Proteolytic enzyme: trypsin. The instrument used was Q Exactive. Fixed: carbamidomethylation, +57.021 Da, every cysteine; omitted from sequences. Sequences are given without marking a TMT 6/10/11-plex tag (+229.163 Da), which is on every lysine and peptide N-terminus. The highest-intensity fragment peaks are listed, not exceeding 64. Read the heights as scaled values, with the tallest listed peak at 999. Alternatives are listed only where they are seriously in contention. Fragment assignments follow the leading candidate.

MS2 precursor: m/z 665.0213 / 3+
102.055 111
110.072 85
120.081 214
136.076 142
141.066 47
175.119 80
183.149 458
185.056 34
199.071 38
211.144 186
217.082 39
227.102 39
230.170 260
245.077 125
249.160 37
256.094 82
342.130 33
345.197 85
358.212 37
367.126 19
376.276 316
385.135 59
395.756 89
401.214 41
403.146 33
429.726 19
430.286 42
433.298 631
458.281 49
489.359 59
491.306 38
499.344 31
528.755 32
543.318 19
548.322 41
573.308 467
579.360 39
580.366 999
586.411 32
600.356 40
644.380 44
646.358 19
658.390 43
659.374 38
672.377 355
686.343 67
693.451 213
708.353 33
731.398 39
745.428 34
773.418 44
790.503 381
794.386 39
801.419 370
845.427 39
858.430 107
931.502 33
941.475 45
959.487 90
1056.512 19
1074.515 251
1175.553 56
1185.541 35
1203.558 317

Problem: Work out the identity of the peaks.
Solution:
  102.055 immonium E
  120.081 immonium F
  183.149 int(PI-28)
  199.071 int(TD-18)
  211.144 int(PI)
  217.082 int(TD)
  227.102 int(EP)
  230.170 tag ion
  245.077 int(DE)
  342.130 int(DEP)
  345.197 b1
  358.212 int(PIF)
  376.276 y1
  395.756 y5^2
  403.146 int(EGTD)
  430.286 a2
  433.298 y2
  458.281 b2
  573.308 b3
  580.366 y3
  644.380 a4
  672.377 b4
  693.451 y4
  790.503 y5
  801.419 b5
  941.475 b7-18
  959.487 b7
  1056.512 b8-18
  1074.515 b8
  1185.541 b9-18
  1203.558 b9

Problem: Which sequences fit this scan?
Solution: DLDVEGTDEPIFGK
ID confidence: 0.99

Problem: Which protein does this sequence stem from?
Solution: Exosome RNA helicase MTR4 (Mtrex, Q9CZU3), residues 63 to 76 (other genes whose proteins hold it: 1).